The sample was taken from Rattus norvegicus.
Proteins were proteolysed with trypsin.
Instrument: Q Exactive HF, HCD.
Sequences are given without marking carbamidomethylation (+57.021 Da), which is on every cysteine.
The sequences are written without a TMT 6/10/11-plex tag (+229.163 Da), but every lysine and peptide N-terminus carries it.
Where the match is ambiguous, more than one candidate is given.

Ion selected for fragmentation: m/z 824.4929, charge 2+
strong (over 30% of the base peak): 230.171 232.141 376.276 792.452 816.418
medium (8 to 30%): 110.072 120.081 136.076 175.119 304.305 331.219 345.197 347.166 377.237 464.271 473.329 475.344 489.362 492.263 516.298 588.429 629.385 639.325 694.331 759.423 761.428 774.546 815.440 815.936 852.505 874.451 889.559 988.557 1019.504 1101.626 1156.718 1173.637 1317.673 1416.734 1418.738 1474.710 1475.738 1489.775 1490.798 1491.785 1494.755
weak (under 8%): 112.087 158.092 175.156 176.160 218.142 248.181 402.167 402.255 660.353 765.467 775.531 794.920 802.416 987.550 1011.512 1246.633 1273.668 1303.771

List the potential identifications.
DFPAVDSVLVK, probability 0.99

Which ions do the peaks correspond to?
y1 376.276, y2 475.344, y3 588.429, y6 889.559, y9 1156.718, b1 345.197, b2 492.263, b4 660.353, b5 759.423, b6 874.451, b9 1173.637, a2 464.271, imm. F 120.081, whole tag 230.171

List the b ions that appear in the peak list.
b1, b2, b4, b5, b6 and b9.